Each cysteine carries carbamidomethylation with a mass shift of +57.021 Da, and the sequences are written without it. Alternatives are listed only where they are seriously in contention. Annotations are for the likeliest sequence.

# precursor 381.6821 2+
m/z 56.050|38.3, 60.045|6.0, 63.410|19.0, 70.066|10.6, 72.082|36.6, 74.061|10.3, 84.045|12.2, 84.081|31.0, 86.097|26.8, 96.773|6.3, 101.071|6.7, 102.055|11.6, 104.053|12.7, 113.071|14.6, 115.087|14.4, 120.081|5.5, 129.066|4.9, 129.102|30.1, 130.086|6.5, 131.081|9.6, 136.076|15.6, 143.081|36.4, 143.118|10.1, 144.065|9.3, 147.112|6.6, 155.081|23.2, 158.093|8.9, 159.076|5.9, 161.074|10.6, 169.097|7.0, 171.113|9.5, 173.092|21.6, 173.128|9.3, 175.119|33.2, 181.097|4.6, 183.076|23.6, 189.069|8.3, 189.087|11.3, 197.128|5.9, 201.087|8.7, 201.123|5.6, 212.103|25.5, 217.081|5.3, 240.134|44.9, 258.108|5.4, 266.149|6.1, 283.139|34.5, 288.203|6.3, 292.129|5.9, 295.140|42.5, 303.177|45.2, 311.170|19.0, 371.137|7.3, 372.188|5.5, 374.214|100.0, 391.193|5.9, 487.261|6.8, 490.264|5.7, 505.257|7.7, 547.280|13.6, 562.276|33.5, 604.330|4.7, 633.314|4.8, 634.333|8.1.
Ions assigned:
84.045: immonium E-18
102.055: a1
104.053: immonium M
158.093: y1-17
173.092: a2
175.119: y1
183.076: b2-18
201.087: b2
258.108: b3
303.177: y3
371.137: b4-18
374.214: y4
505.257: y5
562.276: y6
633.314: y7
Candidate sequences: {"EAGMAGAR": 0.99}
PTMs: none; Calculated monoisotopic mass: 761.3490 Da; Cleavages seen: 6 of 7; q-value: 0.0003; Observed mass: 761.350 Da

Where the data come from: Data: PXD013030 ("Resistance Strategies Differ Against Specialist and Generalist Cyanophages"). Sample conditions: organism: Synechococcus; treatment: cyanophage infection. Protease used: trypsin. Fragment spectra were generated by HCD and measured on Q Exactive.